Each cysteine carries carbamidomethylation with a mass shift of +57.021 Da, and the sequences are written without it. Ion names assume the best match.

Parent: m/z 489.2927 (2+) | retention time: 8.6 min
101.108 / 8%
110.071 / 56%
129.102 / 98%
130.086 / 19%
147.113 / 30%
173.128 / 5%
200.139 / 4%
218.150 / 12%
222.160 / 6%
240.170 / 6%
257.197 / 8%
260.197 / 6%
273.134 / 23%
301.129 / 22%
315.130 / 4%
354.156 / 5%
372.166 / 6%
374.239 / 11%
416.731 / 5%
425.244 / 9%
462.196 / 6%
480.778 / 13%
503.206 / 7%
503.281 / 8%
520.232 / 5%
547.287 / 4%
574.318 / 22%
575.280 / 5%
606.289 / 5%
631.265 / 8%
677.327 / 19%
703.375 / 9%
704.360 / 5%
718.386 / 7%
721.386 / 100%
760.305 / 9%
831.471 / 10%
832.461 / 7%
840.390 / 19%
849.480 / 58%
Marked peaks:
101.108: a1
129.102: y1-H2O
130.086: y1-NH3
147.113: y1
240.170: b2-NH3
257.197: b2
260.197: y2
315.130: int. AEN
374.239: y3
416.731: y7-NH3++
425.244: y7++
462.196: int. FAEN
480.778: p-NH3++
503.281: y4
574.318: y5
703.375: y6-H2O
704.360: y6-NH3
718.386: b6
721.386: y6
831.471: b7
832.461: y7-NH3
849.480: y7
Best match: KKFAENLK (prob. 0.99)
Modified residues: none
Chemical formula: C45H76N12O12
Error: +0.3 ppm
Explained intensity: 67%
From protein: Hydroxyacyl-coenzyme A dehydrogenase, mitochondrial (HADH, Q16836)
Position in protein: 80-87

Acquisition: Species of origin: Homo sapiens. Recorded for this sample: material: right atrium biopsy; clinical group: mitral valve regurgitation; fraction: 1. Digestion of the proteins employed trypsin. Instrument: Q Exactive (fragmentation by HCD).